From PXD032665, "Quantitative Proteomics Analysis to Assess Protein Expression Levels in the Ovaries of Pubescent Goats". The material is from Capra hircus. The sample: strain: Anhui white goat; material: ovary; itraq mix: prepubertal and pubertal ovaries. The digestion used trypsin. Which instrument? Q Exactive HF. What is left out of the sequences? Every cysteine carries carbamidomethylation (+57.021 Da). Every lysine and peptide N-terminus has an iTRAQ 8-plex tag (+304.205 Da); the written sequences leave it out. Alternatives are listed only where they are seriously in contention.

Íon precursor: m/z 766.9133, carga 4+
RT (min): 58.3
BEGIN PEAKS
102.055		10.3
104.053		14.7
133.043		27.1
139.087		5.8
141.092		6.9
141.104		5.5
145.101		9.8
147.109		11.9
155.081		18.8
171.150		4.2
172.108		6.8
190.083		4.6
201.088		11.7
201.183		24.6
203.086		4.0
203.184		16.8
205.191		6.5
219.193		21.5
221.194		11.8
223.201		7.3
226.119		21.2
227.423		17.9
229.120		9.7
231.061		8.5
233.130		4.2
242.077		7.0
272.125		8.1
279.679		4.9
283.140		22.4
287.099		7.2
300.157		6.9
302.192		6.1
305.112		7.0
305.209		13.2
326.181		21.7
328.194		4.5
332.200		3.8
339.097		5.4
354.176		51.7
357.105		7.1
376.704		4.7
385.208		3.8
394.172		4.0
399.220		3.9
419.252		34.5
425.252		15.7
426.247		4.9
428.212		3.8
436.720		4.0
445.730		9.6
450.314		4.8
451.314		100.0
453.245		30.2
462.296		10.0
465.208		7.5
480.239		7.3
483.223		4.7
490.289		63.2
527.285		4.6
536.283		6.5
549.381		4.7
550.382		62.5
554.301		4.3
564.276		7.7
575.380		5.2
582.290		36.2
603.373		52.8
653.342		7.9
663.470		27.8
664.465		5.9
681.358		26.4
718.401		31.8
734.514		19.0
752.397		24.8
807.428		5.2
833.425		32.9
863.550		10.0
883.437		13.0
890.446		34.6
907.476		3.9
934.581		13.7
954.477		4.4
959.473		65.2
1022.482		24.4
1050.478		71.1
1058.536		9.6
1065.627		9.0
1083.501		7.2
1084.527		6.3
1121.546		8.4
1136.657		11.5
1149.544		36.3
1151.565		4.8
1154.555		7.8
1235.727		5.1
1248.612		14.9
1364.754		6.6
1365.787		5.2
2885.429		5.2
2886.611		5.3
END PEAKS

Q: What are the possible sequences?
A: NAIDDGCVVPGAGAVEVAMAEALVK
Reliability: 99%
Lower-ranked matches: none

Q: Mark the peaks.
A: 102.055: Imm-E; 104.053: Imm-M; 133.043: Imm-C(cam); 155.081: int PG; 201.088: int AE; 203.086: int AM; 226.119: int PGA; 231.061: int DD; 283.140: int PGAG; 305.209: tag ion; 354.176: int PGAGA; 385.208: int AEAL; 399.220: int AVEV; 419.252: b1; 451.314: y1; 453.245: int PGAGAV; 462.296: a2; 490.289: b2; 550.382: y2; 575.380: a3; 603.373: b3; 663.470: y3; 718.401: b4; 833.425: b5; 863.550: y5; 890.446: b6; 934.581: y6; 1022.482: a7; 1050.478: b7; 1065.627: y7; 1121.546: a8; 1136.657: y8; 1149.544: b8; 1235.727: y9; 1248.612: b9; 1364.754: y10